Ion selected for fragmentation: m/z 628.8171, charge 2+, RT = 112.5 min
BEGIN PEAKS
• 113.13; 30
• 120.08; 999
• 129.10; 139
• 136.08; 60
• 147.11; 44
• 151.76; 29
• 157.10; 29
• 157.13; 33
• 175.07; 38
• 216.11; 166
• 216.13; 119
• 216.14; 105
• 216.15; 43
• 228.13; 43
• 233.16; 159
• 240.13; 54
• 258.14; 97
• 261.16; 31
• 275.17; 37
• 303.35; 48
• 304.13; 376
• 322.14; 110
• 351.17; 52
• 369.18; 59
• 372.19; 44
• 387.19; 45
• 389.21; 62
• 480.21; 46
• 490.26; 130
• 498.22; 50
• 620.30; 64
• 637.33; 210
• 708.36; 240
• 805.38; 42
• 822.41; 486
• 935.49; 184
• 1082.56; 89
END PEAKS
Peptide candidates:
1. SSFLNAFTNQK (confidence 99%)
Backbone bonds with an ion: 9 of 10; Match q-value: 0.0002; Measured neutral mass: 1255.620 Da; Residues the ladder does not order: none
Explained peaks: 120.08 immonium F, 822.41 y7, 304.13 b3-H2O, 708.36 y6, 637.33 y5, 935.49 y8, 233.16 int. FL-CO, 129.10 y1-H2O, 490.26 y4, 322.14 b3, 258.14 y2-NH3, 1082.56 y9, 620.30 b6, 389.21 y3, 372.19 y3-NH3, 147.11 y1, 228.13 int. LN, 805.38 y7-NH3, 175.07 b2, 275.17 y2, 261.16 int. FL

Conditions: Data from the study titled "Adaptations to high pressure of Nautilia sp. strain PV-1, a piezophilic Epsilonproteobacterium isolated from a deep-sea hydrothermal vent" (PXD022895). Source species: Nautilia sp. PV-1. Sample conditions: strain: PV-1; material: cells; genome: NZ_CP026530. The peptides result from digestion with trypsin. Instrument | Q Exactive HF.